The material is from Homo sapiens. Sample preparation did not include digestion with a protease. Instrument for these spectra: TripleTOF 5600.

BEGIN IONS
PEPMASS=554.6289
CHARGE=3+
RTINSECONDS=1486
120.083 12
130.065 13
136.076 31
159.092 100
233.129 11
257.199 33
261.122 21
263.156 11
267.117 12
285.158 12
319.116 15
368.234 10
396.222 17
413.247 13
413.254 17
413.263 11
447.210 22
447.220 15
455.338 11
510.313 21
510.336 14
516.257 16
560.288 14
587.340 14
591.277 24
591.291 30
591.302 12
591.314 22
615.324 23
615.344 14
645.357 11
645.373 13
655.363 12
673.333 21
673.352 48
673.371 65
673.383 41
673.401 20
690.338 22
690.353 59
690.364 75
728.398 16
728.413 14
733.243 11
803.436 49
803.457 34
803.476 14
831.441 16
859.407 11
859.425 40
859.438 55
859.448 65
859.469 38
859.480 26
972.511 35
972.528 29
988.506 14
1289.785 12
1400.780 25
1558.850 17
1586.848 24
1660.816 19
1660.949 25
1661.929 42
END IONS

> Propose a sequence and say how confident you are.
KNGIPYWIVKNSWG
Confidence: confident, 99%
Could also be: -

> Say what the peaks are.
- 159.092: imm W
- 859.448: b(7)
- 673.371: b(6)
- 690.353: y(6)
- 803.436: y(7)
- 673.352: y(11)-NH3(2+)
- 972.511: y(8)-NH3
- 136.076: imm Y
- 591.291: y(5)
- 972.528: b(8)
- 1400.780: b(12)
- 1586.848: b(13)
- 447.210: int PYW
- 261.122: int PY
- 673.333: y(6)-NH3
- 510.313: b(5)
- 413.254: b(4)
- 396.222: b(4)-NH3
- 1558.850: a(13)
- 831.441: precursor(2+)
- 516.257: int KNSW
- 560.288: int IPYW
- 645.373: a(6)
- 655.363: b(6)-H2O
- 285.158: int NGI
- 233.129: int PY-CO

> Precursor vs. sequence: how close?
The error is -4.6 ppm, given a calculated m/z of 554.6315.

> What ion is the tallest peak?
At m/z 159.092 the ion is imm W, which denotes the immonium ion of tryptophan.

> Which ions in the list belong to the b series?
b4, b5, b6, b7, b8, b12 and b13.

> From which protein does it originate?
Pro-cathepsin H (CTSH, P09668), residues 291 to 304.